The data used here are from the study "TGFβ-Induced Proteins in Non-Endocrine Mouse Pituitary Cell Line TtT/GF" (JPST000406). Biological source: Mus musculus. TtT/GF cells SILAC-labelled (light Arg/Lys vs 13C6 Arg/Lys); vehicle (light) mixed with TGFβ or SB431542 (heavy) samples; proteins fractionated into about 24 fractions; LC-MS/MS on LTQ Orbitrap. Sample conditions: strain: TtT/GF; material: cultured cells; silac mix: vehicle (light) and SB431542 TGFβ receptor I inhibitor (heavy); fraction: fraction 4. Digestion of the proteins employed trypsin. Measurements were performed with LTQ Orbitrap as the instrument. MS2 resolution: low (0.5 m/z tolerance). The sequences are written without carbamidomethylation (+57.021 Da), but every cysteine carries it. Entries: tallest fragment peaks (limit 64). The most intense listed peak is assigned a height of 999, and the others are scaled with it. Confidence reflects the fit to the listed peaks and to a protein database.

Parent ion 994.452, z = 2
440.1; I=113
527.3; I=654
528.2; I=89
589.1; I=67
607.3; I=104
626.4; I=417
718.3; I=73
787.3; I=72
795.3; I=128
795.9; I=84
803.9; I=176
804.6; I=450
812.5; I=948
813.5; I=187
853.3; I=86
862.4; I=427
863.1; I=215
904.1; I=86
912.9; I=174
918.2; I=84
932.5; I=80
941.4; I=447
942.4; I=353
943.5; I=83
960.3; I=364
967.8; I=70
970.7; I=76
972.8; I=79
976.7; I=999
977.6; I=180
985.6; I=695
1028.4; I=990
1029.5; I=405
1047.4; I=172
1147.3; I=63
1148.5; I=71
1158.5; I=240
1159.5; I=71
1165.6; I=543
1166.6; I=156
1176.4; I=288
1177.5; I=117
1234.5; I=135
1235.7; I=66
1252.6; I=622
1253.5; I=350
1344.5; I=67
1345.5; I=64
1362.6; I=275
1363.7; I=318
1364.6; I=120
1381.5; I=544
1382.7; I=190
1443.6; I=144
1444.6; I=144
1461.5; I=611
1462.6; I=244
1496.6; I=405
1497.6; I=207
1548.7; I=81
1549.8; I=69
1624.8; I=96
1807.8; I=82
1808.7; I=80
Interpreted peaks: y3 440.1; y4 527.3; y4 M+1 528.2; b5-H2O 589.1; b5 607.3; y5 626.4; b6-H2O 718.3; a7 or y6-NH3 795.3; y13-H2O^2 803.9; y6 812.5; y6 M+1 813.5; y14^2 862.4; y15^2 912.9; a8 932.5; y7 941.4; b8 960.3; parent-H2O^2 985.6; y8 1028.4; y8 M+1 1029.5; b9 1047.4; y9-H2O 1147.3; b10-H2O 1158.5; y9 1165.6; y9 M+1 1166.6; b10 1176.4; b10 M+1 1177.5; y10-H2O 1234.5; y10 1252.6; y10 M+1 1253.5; b11-H2O 1344.5; b11 1362.6; y11 1381.5; y11 M+1 1382.7; b12-H2O 1443.6; b12 1461.5; b12 M+1 1462.6; y12 1496.6; y12 M+1 1497.6; b13 1548.7; b13 M+1 1549.8; y13 1624.8; b15 1807.8; b15 M+1 1808.7
ID: YTVQDESHSEWVSCVR[Label:13C(6)] (0.99)
PTMs: a heavy SILAC label on R16; Elemental formula: C78[13C]6H124N24O30S; Share of listed intensity explained: 77%; Residues the ladder does not order: C14-V15